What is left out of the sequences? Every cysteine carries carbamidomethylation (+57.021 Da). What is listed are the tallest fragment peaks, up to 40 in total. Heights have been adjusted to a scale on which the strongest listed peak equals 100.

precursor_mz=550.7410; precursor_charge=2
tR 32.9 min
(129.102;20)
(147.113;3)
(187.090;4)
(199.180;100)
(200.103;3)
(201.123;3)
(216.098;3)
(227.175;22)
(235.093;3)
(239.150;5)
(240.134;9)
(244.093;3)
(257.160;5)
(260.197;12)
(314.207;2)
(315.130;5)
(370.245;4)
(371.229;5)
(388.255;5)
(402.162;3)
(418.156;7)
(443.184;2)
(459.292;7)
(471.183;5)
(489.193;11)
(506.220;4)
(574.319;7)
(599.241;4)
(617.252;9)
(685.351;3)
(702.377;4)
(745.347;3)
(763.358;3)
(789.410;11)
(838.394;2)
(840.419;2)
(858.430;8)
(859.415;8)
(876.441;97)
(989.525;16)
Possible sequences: {"MMENGDIYK": "favoured", "MMGDDYAAVK": "outside chance"}
More than one peptide fits the precursor and some of the fragments.
Peak annotations for the first candidate: 147.113 -> y1, 838.394 -> y7, 129.102 -> y1-18, 235.093 -> a2

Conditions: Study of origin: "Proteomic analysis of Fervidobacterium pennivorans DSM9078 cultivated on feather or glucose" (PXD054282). Material from Fervidobacterium pennivorans DSM 9078 was analysed. Sample details: strain: DSM 9078; genome: CP003260. Enzyme: trypsin. The measurements were made on Orbitrap Exploris 480.